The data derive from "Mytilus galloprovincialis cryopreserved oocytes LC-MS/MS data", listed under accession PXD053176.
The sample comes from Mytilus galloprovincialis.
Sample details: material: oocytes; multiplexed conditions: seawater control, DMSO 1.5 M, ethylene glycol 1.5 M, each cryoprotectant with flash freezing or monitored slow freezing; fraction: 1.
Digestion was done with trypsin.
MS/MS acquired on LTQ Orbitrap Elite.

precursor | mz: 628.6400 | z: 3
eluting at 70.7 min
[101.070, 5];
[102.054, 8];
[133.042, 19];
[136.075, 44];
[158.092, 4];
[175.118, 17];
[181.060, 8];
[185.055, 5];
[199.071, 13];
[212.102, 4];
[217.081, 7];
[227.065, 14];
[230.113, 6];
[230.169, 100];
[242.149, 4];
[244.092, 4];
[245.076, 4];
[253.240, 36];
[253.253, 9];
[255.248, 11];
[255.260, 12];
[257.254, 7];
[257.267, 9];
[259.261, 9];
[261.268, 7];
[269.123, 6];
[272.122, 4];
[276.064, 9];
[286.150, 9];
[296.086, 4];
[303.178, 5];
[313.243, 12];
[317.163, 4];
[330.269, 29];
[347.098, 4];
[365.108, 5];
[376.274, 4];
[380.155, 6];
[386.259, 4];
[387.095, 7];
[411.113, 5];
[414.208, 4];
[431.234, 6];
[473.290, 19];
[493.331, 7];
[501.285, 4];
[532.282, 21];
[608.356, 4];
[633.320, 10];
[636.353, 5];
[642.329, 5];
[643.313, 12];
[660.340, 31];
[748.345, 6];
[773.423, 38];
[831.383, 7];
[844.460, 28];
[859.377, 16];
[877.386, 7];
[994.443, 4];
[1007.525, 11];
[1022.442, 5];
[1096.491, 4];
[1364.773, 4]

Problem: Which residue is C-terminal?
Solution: That is arginine (R).

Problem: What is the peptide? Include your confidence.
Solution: EDC(cam)DK(tmt)YALQTQQR (near certain)

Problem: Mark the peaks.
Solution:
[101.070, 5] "Imm-Q";
[102.054, 8] "a1";
[133.042, 19] "Imm-C(cam)";
[136.075, 44] "Imm-Y";
[158.092, 4] "y1-NH3";
[175.118, 17] "y1";
[181.060, 8] "?";
[185.055, 5] "?";
[199.071, 13] "?";
[212.102, 4] "int QT-H2O";
[217.081, 7] "a2";
[227.065, 14] "b2-H2O";
[230.113, 6] "int QT";
[230.169, 100] "intact tag";
[242.149, 4] "int LQ";
[244.092, 4] "?";
[245.076, 4] "b2";
[253.240, 36] "?";
[253.253, 9] "?";
[255.248, 11] "?";
[255.260, 12] "?";
[257.254, 7] "?";
[257.267, 9] "?";
[259.261, 9] "?";
[261.268, 7] "?";
[269.123, 6] "?";
[272.122, 4] "?";
[276.064, 9] "int DC(cam)";
[286.150, 9] "y2-NH3";
[296.086, 4] "?";
[303.178, 5] "y2";
[313.243, 12] "?";
[317.163, 4] "?";
[330.269, 29] "?";
[347.098, 4] "?";
[365.108, 5] "?";
[376.274, 4] "?";
[380.155, 6] "?";
[386.259, 4] "?";
[387.095, 7] "b3-H2O";
[411.113, 5] "?";
[414.208, 4] "y3-NH3";
[431.234, 6] "y3";
[473.290, 19] "int DK(tmt)";
[493.331, 7] "?";
[501.285, 4] "?";
[532.282, 21] "y4";
[608.356, 4] "?";
[633.320, 10] "int C(cam)DK(tmt)";
[636.353, 5] "int DK(tmt)Y";
[642.329, 5] "y5-H2O";
[643.313, 12] "y5-NH3";
[660.340, 31] "y5";
[748.345, 6] "int DC(cam)DK(tmt)";
[773.423, 38] "y6";
[831.383, 7] "?";
[844.460, 28] "y7";
[859.377, 16] "b5-H2O";
[877.386, 7] "b5";
[994.443, 4] "?";
[1007.525, 11] "y8";
[1022.442, 5] "b6-H2O";
[1096.491, 4] "?";
[1364.773, 4] "y9"

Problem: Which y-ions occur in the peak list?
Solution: y1, y2, y3, y4, y5, y6, y7, y8 and y9.

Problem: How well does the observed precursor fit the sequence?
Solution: Compared with the calculated m/z (628.6421), the error amounts to -3.4 ppm.

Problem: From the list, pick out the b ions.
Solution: b2 and b5.